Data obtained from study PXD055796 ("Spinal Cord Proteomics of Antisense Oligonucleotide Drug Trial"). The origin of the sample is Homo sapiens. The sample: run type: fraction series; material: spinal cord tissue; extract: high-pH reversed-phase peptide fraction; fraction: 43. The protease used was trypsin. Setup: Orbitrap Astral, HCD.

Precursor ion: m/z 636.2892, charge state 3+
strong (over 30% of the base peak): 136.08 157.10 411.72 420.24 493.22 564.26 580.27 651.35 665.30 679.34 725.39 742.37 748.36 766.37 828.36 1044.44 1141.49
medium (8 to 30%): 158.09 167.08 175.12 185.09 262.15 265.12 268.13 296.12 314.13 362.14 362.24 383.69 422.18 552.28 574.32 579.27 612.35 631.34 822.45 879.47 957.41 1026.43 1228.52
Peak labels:
175.12	y1
262.15	y2
422.18	y3
493.22	y4
564.26	y5
665.30	y6
828.36	y7
957.41	y8
1044.44	y9
1141.49	y10
1228.52	y11
420.24	b1
580.27	b2
679.34	b3
766.37	b4
158.09	y1-NH3
1026.43	y9-H2O
748.36	b4-H2O
552.28	a2
651.35	a3
157.10	internal SP-CO
167.08	internal SP-H2O
185.09	internal SP
265.12	internal YT
296.12	internal PSE-H2O
314.13	internal PSE
136.08	imm. Y
Putative IDs:
1) (tmtpro)-DC(cam)VSPSEYTAAC(cam)SR, 0.99
PTMs: a TMTpro tag on the N-terminus, carbamidomethylation on C2 and carbamidomethylation on C12
Formula: C71[13C]7H124N20[15N]2O29S2
Precursor error: -3.3 ppm
Protein: Vacuolar protein sorting-associated protein 28 homolog (VPS28, Q9UK41)
Order not shown by the fragments: none